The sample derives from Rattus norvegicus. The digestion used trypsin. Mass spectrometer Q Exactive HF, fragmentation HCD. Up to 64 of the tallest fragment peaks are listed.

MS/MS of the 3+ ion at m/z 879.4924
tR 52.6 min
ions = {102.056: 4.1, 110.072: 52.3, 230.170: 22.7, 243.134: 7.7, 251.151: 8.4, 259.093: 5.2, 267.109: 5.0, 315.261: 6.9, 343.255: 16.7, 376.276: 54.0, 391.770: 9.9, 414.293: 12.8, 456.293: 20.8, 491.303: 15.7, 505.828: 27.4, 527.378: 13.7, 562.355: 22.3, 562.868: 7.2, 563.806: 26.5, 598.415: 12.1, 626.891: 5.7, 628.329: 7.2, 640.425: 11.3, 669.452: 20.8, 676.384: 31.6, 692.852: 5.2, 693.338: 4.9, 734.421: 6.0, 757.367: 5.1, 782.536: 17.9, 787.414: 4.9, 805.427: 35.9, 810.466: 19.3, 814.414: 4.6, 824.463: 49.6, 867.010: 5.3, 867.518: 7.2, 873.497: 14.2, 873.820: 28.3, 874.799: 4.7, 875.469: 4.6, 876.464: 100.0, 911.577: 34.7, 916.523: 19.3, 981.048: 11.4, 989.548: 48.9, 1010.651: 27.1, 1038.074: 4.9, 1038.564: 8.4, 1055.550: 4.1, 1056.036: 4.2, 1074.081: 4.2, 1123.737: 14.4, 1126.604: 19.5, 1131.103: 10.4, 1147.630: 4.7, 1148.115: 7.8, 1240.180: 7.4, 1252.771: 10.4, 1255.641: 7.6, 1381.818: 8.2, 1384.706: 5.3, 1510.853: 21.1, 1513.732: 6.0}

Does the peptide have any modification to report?
Yes. The peptide carries the following: a TMT 6/10/11-plex tag on the N-terminus and a TMT 6/10/11-plex tag on K20.

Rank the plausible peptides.
(tmt)-IAIAALEVLEEEHLAENADK(tmt), 99%

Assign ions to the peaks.
376.276 [y1] | 491.303 [y2] | 676.384 [y4] | 805.427 [y5] | 876.464 [y6] | 989.548 [y7] | 1126.604 [y8] | 563.806 [y8 2+] | 1255.641 [y9] | 628.329 [y9 2+] | 1384.706 [y10] | 692.852 [y10 2+] | 1513.732 [y11] | 757.367 [y11 2+] | 1055.550 [y17 2+] | 343.255 [b1] | 414.293 [b2] | 527.378 [b3] | 598.415 [b4] | 669.452 [b5] | 782.536 [b6] | 911.577 [b7] | 1010.651 [b8] | 1123.737 [b9] | 1252.771 [b10] | 1381.818 [b11] | 1510.853 [b12] | 824.463 [b13 2+] | 916.523 [b15 2+] | 981.048 [b16 2+] | 1038.074 [b17 2+] | 1131.103 [b19 2+] | 787.414 [y5-H2O] | 315.261 [a1] | 873.497 [precursor-H2O 3+] | 873.820 [precursor-NH3 3+] | 243.134 [int LE] | 251.151 [int HL] | 259.093 [int EE] | 267.109 [int EH] | 102.056 [immonium E] | 110.072 [immonium H] | 230.170 [cleaved tag]

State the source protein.
Ornithine aminotransferase, mitochondrial (Oat, P04182), residues 332 to 351.

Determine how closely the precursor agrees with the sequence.
With a calculated m/z of 879.4898, the error comes to +3.0 ppm.

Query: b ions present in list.
b1, b2, b3, b4, b5, b6, b7, b8, b9, b10, b11, b12, b13, b15, b16, b17 and b19.